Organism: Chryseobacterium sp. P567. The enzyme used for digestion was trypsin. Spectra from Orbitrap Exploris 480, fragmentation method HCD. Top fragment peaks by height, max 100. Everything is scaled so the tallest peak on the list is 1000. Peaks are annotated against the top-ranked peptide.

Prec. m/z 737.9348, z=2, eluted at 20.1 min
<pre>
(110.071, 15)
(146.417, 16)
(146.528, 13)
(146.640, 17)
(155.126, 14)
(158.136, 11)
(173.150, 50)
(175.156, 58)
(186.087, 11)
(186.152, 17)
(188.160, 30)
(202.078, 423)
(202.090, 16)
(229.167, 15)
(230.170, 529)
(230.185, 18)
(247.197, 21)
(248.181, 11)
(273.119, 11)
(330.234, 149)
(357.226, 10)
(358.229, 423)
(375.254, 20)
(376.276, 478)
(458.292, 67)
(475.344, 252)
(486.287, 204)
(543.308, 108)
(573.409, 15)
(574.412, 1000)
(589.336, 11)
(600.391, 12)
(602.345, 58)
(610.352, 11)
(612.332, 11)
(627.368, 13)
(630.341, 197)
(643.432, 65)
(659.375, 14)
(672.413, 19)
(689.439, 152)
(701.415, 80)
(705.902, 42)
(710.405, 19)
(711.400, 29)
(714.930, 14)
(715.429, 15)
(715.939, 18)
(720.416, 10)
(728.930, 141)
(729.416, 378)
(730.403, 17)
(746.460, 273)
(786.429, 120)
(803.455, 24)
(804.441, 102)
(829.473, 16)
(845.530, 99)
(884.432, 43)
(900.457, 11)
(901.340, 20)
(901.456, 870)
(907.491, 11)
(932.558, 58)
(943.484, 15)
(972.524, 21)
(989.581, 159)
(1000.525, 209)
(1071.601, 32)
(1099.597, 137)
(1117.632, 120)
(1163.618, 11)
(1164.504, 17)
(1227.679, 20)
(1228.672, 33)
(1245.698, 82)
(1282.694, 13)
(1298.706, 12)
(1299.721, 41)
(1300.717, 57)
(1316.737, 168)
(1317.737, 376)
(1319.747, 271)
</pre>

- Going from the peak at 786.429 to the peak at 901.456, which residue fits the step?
  The match is asparagine (N) with deamidation: gap 115.027, residue mass 115.027.

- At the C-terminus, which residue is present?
  Residue: lysine (K).

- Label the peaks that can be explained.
    376.276 y1 +K(+229.16)
  475.344 y2 +V
  574.412 y3 +V
  689.439 y4 +N(+0.98)
  746.460 y5 +G
  845.530 y6 +V
  932.558 y7 +S
  989.581 y8 +G
  1117.632 y9 +Q
  358.229 b1 +(+229.16)-Q
  486.287 b2 +Q
  543.308 b3 +G
  630.341 b4 +S
  786.429 b6 +VG
  901.456 b7 +N(+0.98)
  1000.525 b8 +V
  1099.597 b9 +V
  672.413 y4-NH3
  612.332 b4-H2O
  711.400 b5-H2O
  884.432 b7-NH3
  330.234 a1
  458.292 a2
  602.345 a4
  972.524 a8
  1071.601 a9
  728.930 precursor-H2O 2+
  186.087 internal QG
  273.119 internal QGS
  230.170 intact tag

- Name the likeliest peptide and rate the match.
  * (+229.16)-QQGSVGN(+0.98)VVK(+229.16) (99%)

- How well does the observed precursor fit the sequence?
  Theoretical m/z 737.9351; mass error -0.4 ppm.

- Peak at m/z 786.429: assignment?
  The peak at m/z 786.429 comes from b6, that is, the first 6 residues (QQGSVG), charge 1+.

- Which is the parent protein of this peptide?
  MotA/TolQ/ExbB proton channel family protein (EG352_12705, A0AAD0YX51, Chryseobacterium indologenes), residues 140 to 149 (not unique: other genes encoding it, 4).

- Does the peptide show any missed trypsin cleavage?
  The peptide contains none.